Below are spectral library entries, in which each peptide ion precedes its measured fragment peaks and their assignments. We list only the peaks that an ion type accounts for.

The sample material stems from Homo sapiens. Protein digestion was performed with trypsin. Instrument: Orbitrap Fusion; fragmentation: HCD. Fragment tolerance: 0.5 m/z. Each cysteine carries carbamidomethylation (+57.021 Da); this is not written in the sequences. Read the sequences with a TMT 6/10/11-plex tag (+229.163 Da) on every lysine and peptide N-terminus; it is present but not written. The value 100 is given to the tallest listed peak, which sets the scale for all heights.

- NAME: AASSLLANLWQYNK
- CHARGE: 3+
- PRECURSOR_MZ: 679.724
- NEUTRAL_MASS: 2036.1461
m/z  I  Annotation
159.1  54  immonium W
301.2  9  b(1)
372.4  9  b(2)
376.3  57  y(1)
377.3  12  y(1) M+1
422.5  19  b(7)(2+)
473.4  24  y(2)-NH3
490.4  62  y(2)
491.3  18  y(2) M+1
528.4  13  b(4)-H2O
536.0  25  b(9)(2+)
546.4  37  b(4)
547.3  15  b(4) M+1
631.5  12  a(5)
641.4  12  b(5)-H2O
653.5  84  y(3)
654.4  43  y(3) M+1
659.5  100  b(5)
660.5  48  b(5) M+1
764.5  30  y(4)-NH3
765.6  17  y(4)-NH3 M+1
772.6  52  b(6)
781.5  56  y(4)
782.5  35  y(4) M+1
843.6  46  b(7)
844.6  29  b(7) M+1
957.6  69  b(8)
958.7  45  b(8) M+1
967.6  35  y(5)
1070.7  25  b(9)
Assignment confidence: confident, 99%

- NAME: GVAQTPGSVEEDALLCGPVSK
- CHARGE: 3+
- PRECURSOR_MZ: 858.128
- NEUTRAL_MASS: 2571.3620
m/z  I  Annotation
330.3  7  y(4)(2+)
376.4  29  y(1)
377.3  6  y(1) M+1
386.3  9  b(2)
457.4  10  b(3)
463.4  51  y(2)
464.4  17  y(2) M+1
545.4  8  y(3)-NH3
562.4  8  y(3)
585.4  36  b(4)
586.4  11  b(4) M+1
642.5  11  y(4)-NH3
658.5  11  a(5)
659.5  50  y(4)
660.4  17  y(4) M+1
668.4  8  b(5)-H2O
686.5  100  b(5)
687.5  40  b(5) M+1
691.7  9  b(12)-H2O(2+)
716.5  65  y(5)
717.5  30  y(5) M+1
840.6  9  b(7)
876.5  56  y(6)
877.5  30  y(6) M+1
909.6  9  b(8)-H2O
927.6  21  b(8)
928.6  13  b(8) M+1
989.6  23  y(7)
990.6  16  y(7) M+1
1008.6  6  b(9)-H2O
1026.7  24  b(9)
1027.6  17  b(9) M+1
1155.6  9  b(10)
1156.7  7  b(10) M+1
1399.8  10  b(12)
1400.8  9  b(12) M+1
1470.9  7  b(13)
Assignment confidence: confident, 99%

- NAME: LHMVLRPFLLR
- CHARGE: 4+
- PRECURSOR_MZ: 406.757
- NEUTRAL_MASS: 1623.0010
m/z  I  Annotation
158.1  22  y(1)-NH3
175.1  45  y(1)
240.8  17  b(2)(2+)
271.2  6  y(2)-NH3
288.2  17  y(2)
315.3  53  a(1)
323.3  8  y(5)(2+)
343.3  100  b(1)
355.9  8  b(4)(2+)
401.3  15  y(3)
412.3  8  b(5)(2+)
452.3  17  a(2)
458.1  28  y(7)(2+)
480.4  49  b(2)
481.4  16  b(2) M+1
507.6  54  y(8)(2+)
548.4  7  y(4)
573.1  37  y(9)(2+)
611.4  10  b(3)
628.5  7  y(5)-NH3
645.5  47  y(5)
646.5  18  y(5) M+1
784.6  6  y(6)-NH3
897.6  12  y(7)-NH3
898.6  8  y(7)-NH3 M+1
Assignment confidence: confident, 99%

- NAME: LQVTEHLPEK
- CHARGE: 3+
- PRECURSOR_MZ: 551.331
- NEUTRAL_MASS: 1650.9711
m/z  I  Annotation
301.9  13  y(3)(2+)
315.3  3  a(1)
343.3  8  b(1)
376.3  27  y(1)
377.3  4  y(1) M+1
469.5  37  b(6)(2+)
471.4  11  b(2)
472.4  3  b(2) M+1
487.4  5  y(2)-H2O
505.4  13  y(2)
570.5  11  b(3)
584.5  3  y(3)-H2O
602.5  100  y(3)
603.4  23  y(3) M+1
653.5  5  b(4)-H2O
671.5  14  b(4)
672.5  4  b(4) M+1
715.5  10  y(4)
716.6  3  y(4) M+1
782.5  9  b(5)-H2O
800.6  70  b(5)
801.6  23  b(5) M+1
937.6  8  b(6)
938.6  3  b(6) M+1
Assignment confidence: confident, 99%